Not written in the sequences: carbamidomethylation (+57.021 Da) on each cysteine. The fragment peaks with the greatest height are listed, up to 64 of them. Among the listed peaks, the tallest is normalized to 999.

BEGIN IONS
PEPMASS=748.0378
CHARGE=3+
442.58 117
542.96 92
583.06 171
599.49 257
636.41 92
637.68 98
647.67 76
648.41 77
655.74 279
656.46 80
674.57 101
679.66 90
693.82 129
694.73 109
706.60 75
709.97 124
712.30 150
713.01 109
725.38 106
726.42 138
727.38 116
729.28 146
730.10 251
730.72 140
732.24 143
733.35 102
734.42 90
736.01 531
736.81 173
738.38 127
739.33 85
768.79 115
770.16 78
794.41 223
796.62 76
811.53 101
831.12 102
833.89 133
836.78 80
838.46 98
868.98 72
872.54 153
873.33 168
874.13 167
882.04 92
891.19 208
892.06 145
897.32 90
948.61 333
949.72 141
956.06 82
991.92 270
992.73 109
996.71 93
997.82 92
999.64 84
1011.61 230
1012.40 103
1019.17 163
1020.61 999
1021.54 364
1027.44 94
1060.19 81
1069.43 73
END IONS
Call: DSGSDDELIILLSHVQAACAK - 99%
Modifications: only the fixed ones
Chemical formula: C94H156N26O35S
Bond coverage: 8 of 20
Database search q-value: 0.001
Species: Ceratopteris richardii
Observed mass: 2241.092 Da
Residues whose order the peaks leave open: D1-S2, D6-I10, S13-V15, Q16-K21
Fragment annotation: 542.96 = y10(2+), 599.49 = y11(2+), 636.41 = b12(2+), 648.41 = y6, 891.19 = y16(2+), 948.61 = y17(2+), 991.92 = y18(2+), 1020.61 = y19(2+)

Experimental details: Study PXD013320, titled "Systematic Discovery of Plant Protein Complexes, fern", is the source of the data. The sample was taken from Ceratopteris richardii. Conditions of this sample: run type: fraction series; material: frond extract; extract: native extract, size exclusion chromatography. Proteins were digested with trypsin. Source instrument: Orbitrap Fusion. Fragment masses are of low resolution, good to about 0.5 m/z.